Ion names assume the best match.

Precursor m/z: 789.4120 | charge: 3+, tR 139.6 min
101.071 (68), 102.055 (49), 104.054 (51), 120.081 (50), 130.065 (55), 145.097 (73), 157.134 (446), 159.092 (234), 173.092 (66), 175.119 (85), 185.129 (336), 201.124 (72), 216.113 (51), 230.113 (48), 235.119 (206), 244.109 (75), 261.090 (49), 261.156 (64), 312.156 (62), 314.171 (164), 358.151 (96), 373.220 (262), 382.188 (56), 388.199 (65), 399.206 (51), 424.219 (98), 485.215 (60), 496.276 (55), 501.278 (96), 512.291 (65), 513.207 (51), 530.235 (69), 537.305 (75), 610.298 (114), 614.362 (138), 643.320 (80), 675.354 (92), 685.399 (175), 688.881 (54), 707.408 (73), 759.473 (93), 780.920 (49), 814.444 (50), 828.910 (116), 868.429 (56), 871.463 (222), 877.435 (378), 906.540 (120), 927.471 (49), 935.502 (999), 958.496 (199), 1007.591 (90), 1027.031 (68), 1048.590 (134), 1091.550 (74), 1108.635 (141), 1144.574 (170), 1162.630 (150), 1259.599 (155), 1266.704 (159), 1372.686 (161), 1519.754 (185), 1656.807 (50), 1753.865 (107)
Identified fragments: 175.119 is y1 +R; 373.220 is y3 +PT; 501.278 is y4 +Q; 614.362 is y5 +L; 685.399 is y6 +A; 814.444 is y7 +E; 871.463 is y8 +G; 958.496 is y9 +S; 1144.574 is y10 +W; 1259.599 is y11 +D; 1372.686 is y12 +L; 1519.754 is y13 +F; 1656.807 is y14 +H; 828.910 is y14(2+); 1753.865 is y15 +P; 877.435 is y15(2+); 1027.031 is y18(2+) +VTV; 1091.550 is y19(2+) +Q[Deamidated]; 185.129 is b2 +AL; 314.171 is b3 +Q[Deamidated]; 496.276 is b5-18; 157.134 is a2; 201.124 is internal VT; 235.119 is internal PH; 382.188 is internal PHF; 610.298 is internal PHFLD; 101.071 is Q immonium; 102.055 is E immonium; 120.081 is F immonium; 159.092 is W immonium
Top candidate: ALQ[Deamidated]VTVPHFLDWSGEALQPTR
Confidence: 99%
PTMs: deamidation on Q3; Molecular formula: C108H164N28O32; Error: +3.2 ppm; Intensity explained: 56%; Backbone bonds with an ion: 16 of 20; Protein match: BPI fold-containing family B member 2 (BPIFB2, Q8N4F0); Protein's organism: Homo sapiens; Order not fixed by the main ion series: A1-L2, V4-V6, P19-T20

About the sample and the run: Sample from Homo sapiens. Conditions of this sample: material: stimulated saliva; extract: LysC and trypsin digest; method: nano-LC C18 reversed phase, Q Exactive HF, top12 DDA HCD. Enzyme: trypsin. The fragmentation method was HCD.